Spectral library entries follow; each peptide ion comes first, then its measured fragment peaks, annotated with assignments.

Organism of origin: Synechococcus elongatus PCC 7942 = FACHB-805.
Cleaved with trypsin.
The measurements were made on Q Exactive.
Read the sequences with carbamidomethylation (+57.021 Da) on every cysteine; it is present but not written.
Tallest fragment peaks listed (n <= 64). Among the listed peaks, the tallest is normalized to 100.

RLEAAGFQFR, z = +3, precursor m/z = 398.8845
101.071 (8%) Q immonium
102.055 (3%) E immonium
103.055 (5%)
110.071 (2%)
112.087 (7%) R-NH3 immonium
115.087 (3%)
116.071 (4%)
120.081 (100%) F immonium
129.066 (2%) int. AG
129.102 (5%)
136.076 (3%)
143.118 (3%)
147.076 (2%)
157.108 (3%) y1-H2O
158.092 (10%) y1-NH3
165.102 (4%)
175.119 (23%) y1
177.102 (16%) int. GF-CO
183.149 (2%)
185.165 (1%)
188.071 (1%)
190.097 (3%)
205.097 (5%) int. GF
216.621 (1%)
217.113 (1%) y3-NH3^2+
225.171 (6%)
229.155 (9%)
230.129 (2%)
231.112 (5%)
239.175 (2%)
242.197 (3%) a2
248.139 (2%) int. FQ-CO
253.166 (2%) b2-NH3
258.123 (2%)
259.107 (1%)
270.192 (5%) b2
276.134 (3%) int. FQ
286.176 (2%)
305.160 (5%) y2-NH3
322.187 (17%) y2
333.156 (2%) int. GFQ
354.213 (2%)
371.240 (8%) a3
382.208 (3%) b3-NH3
415.208 (4%)
416.193 (2%)
432.234 (4%) y3-H2O
433.219 (12%) y3-NH3
442.277 (16%) a4
450.245 (28%) y3
452.260 (2%) b4-H2O
453.245 (2%) b4-NH3
470.272 (37%) b4
513.314 (10%) a5
541.309 (7%) b5
570.336 (8%) a6
597.313 (8%) y4
598.330 (23%) b6
637.307 (3%) y5-NH3
640.319 (2%)
654.335 (23%) y5
717.401 (2%) a7
725.370 (3%) y6
745.397 (2%) b7
Confidence: confident

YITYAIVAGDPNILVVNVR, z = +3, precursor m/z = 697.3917
102.055 (8%)
120.081 (17%)
134.045 (17%)
136.076 (76%) Y immonium
143.118 (35%) int. VA-CO
157.134 (9%) int. AI-CO
158.092 (8%) y1-NH3
159.092 (12%)
167.081 (8%)
171.113 (31%) int. VA
175.119 (23%) y1
184.108 (7%) int. PN-CO
185.128 (9%) int. AI
185.165 (25%) int. IV-CO
187.071 (9%)
188.070 (13%)
201.087 (10%)
205.082 (17%)
205.097 (11%)
212.103 (62%) int. PN
213.160 (20%) int. IV
214.118 (10%) int. VN
232.140 (12%)
235.108 (10%) int. YA
237.123 (17%) int. TY-CO
244.093 (8%) int. AGD
249.160 (47%) a2
262.118 (8%)
265.118 (21%) int. TY
274.187 (7%) y2
277.155 (17%) b2
280.165 (13%)
313.186 (8%) int. VVN
325.187 (20%) int. PNI
336.155 (24%) int. TYA
343.161 (8%) int. VAGD
348.191 (7%) int. YAI
357.176 (9%)
360.192 (16%) b3-H2O
360.227 (7%)
371.203 (9%) y3-NH3
378.202 (10%) b3
388.229 (12%) y3
449.238 (14%) int. ITYA
487.299 (45%) y4
568.272 (8%)
586.367 (81%) y5
594.289 (8%) b5-H2O
612.303 (14%) b5
652.367 (7%)
699.450 (100%) y6
759.905 (9%)
760.406 (16%)
812.535 (20%) y7
816.447 (11%)
816.948 (29%)
820.293 (7%)
894.990 (16%)
926.574 (8%) y8
927.575 (9%) y8 M+1
959.015 (9%)
959.514 (17%)
995.032 (10%)
1023.630 (33%) y9
Confidence: confident

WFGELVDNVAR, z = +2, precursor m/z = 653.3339
112.087 (4%) R-NH3 immonium
120.081 (31%) F immonium
130.065 (34%)
132.081 (23%)
144.081 (8%)
147.076 (4%)
157.097 (7%)
158.092 (8%) y1-NH3
159.092 (97%) W immonium
170.060 (48%)
175.119 (33%) y1
177.102 (6%) int. FG-CO
187.071 (7%) int. GE
187.086 (12%)
205.097 (7%) int. FG
217.134 (10%)
228.135 (4%)
230.077 (8%) int. DN
231.133 (7%)
232.112 (7%)
234.128 (53%)
244.112 (25%)
245.128 (6%)
246.156 (10%) y2
261.138 (21%)
263.138 (6%)
289.133 (78%)
300.155 (7%) int. GEL
306.160 (45%) a2
317.128 (15%)
329.145 (8%) int. VDN
334.139 (9%) int. FGE
334.155 (8%) b2
346.155 (16%)
374.149 (15%)
391.177 (6%) b3
459.267 (52%) y4
475.196 (10%)
503.192 (7%)
574.294 (25%) y5
673.361 (32%) y6
750.379 (12%)
786.446 (38%) y7
879.415 (8%)
915.481 (7%) y8
950.457 (12%)
955.484 (6%) y9-NH3
972.509 (100%) y9
1097.525 (14%)
1119.578 (33%) y10
Confidence: confident

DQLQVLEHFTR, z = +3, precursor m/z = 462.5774
101.071 (18%) Q immonium
102.055 (11%) E immonium
110.072 (55%) H immonium
115.051 (13%)
120.081 (47%) F immonium
129.066 (12%)
129.102 (17%)
131.118 (27%)
133.061 (100%)
136.076 (20%)
158.092 (6%) y1-NH3
159.091 (6%)
171.149 (15%)
175.119 (43%) y1
177.102 (9%)
181.060 (7%)
182.129 (18%)
183.113 (20%)
184.071 (6%)
185.165 (11%) int. VL-CO
197.128 (13%)
199.144 (6%)
200.139 (21%) int. QV-CO
207.113 (26%)
208.097 (6%)
209.055 (11%)
210.039 (5%)
210.124 (9%)
213.159 (8%) int. VL
215.138 (6%) int. LE-CO
221.103 (6%)
225.123 (14%) int. LE-H2O
226.082 (16%) b2-H2O
227.066 (24%) b2-NH3
228.134 (5%) int. QV
235.107 (8%)
242.149 (31%) int. QL
243.133 (8%) int. LE
244.093 (46%) b2
249.098 (8%) int. EH-H2O
252.134 (8%)
257.139 (6%) int. HF-CO
267.108 (7%) int. EH
270.180 (6%)
276.166 (18%) y2
280.650 (31%) y4^2+
285.134 (6%) int. HF
294.144 (9%)
336.166 (14%) y5-H2O^2+
341.218 (7%) int. LQV
353.181 (9%)
359.028 (14%)
369.249 (6%)
401.713 (20%) y6^2+
423.235 (37%) y3
451.246 (8%) y7^2+
460.251 (8%)
506.272 (18%) y8-H2O^2+
506.765 (34%) y8-NH3^2+
556.298 (14%)
560.293 (45%) y4
689.335 (30%) y5
802.419 (45%) y6
901.486 (33%) y7
Confidence: confident

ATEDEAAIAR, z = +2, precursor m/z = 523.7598
100.076 (68%)
101.071 (18%)
102.055 (75%) E immonium
110.060 (28%)
110.071 (12%)
112.019 (10%)
112.087 (13%) R-NH3 immonium
127.087 (26%)
129.102 (19%)
130.050 (16%)
131.118 (16%)
143.118 (12%)
145.097 (96%) a2
155.081 (74%) b2-H2O
157.134 (7%)
158.093 (13%) y1-NH3
173.092 (57%) b2
175.119 (92%) y1
185.092 (14%)
199.071 (12%)
201.087 (12%) int. EA
203.102 (31%) int. TE-CO
213.087 (28%) int. TE-H2O
217.082 (12%) int. ED-CO
227.066 (18%) int. ED-H2O
229.129 (24%) y2-NH3
231.097 (17%) int. TE
242.149 (14%)
245.077 (32%) int. ED
246.156 (51%) y2
284.123 (28%) b3-H2O
316.113 (21%) int. DEA
346.123 (7%) int. TED
356.109 (21%)
359.240 (38%) y3
387.150 (18%) int. DEAA
427.145 (13%)
430.277 (75%) y4
448.096 (9%)
501.314 (95%) y5
612.346 (13%) y6-H2O
630.357 (82%) y6
745.383 (100%) y7
803.406 (23%)
856.416 (20%) y8-H2O
874.426 (90%) y8
Confidence: confident

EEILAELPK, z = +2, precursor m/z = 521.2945
101.108 (3%) K immonium
102.055 (16%) a1
110.072 (7%)
116.071 (2%)
120.081 (22%)
129.066 (8%)
129.102 (16%) y1-H2O
130.050 (2%)
130.086 (6%) y1-NH3
136.076 (14%)
143.118 (2%)
147.113 (20%) y1
149.045 (2%)
157.133 (13%) int. LA-CO
158.092 (3%)
166.086 (1%)
167.055 (5%)
167.081 (8%)
168.065 (3%)
173.092 (2%) int. AE-CO
175.119 (8%)
183.149 (12%) int. LP-CO
185.128 (17%) int. LA
195.076 (12%)
196.144 (1%)
197.128 (6%)
199.180 (11%) int. IL-CO
200.139 (5%)
201.087 (10%) int. AE
209.103 (1%)
210.025 (5%)
211.144 (4%) int. LP
213.087 (11%)
215.139 (5%) int. EI-CO
226.155 (17%) y2-H2O
227.175 (8%) int. IL
231.097 (30%) a2
241.081 (19%) b2-H2O
243.133 (4%) int. EI
244.165 (100%) y2
255.145 (2%)
259.092 (27%) b2
286.177 (2%)
298.212 (3%) int. ILA
299.061 (9%)
301.058 (6%)
314.171 (27%) int. LAE
326.170 (8%)
354.166 (10%) b3-H2O
357.249 (16%) y3
386.214 (4%)
399.260 (4%)
427.254 (9%) int. EILA
467.249 (3%) b4-H2O
468.281 (2%) y4-H2O
486.292 (7%) y4
557.329 (34%) y5
648.309 (8%)
670.412 (25%) y6
761.392 (5%)
783.497 (7%) y7
814.471 (3%)
858.442 (4%)
Confidence: confident